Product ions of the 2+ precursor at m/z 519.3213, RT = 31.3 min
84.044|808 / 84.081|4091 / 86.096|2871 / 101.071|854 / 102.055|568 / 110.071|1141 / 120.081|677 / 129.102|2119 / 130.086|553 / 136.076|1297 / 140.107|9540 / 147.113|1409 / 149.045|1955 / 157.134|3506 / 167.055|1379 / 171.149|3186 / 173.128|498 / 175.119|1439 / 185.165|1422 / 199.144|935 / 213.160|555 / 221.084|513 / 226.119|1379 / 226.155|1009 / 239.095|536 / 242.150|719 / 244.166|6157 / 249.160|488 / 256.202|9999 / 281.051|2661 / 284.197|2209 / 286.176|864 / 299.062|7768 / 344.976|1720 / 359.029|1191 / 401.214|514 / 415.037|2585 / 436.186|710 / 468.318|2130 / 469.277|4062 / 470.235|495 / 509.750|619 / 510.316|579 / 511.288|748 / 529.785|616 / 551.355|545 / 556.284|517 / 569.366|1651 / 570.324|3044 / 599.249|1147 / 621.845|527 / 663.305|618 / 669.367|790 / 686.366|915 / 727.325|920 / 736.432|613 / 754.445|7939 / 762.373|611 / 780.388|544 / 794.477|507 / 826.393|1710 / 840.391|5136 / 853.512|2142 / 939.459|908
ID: K[+56.0262]VK[+56.0262]TPQPK - 0.85
Molecular formula: C48H84N12O13; Error: -0.0 ppm; Cleavages seen: 6 of 7; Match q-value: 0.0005; Residues the ladder does not order: P5-Q6
Marked peaks:
84.044: imm Q-NH3
84.081: imm K-NH3
101.071: imm Q
129.102: y1-H2O
130.086: y1-NH3
147.113: y1
157.134: a1
226.155: y2-H2O
244.166: y2
256.202: a2
284.197: b2
468.318: b3
469.277: y4
510.316: p-H2O 2+
511.288: int(K[+56.0262]TPQ)
551.355: b4-H2O
569.366: b4
570.324: y5
736.432: y6-H2O
754.445: y6
794.477: b6
853.512: y7

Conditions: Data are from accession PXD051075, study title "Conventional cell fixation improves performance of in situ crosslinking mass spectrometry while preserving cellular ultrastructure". Species listed for the study: Escherichia coli and Homo sapiens. Sample details: strain: A549; material: cells; treatment: 4% formaldehyde fixation; dose: 1 mM labeling reagent; time: 30 min labeling; medium: Ham's F-12K with 10% FBS. Peptides were produced with trypsin as the protease. Measured on Orbitrap Eclipse (HCD).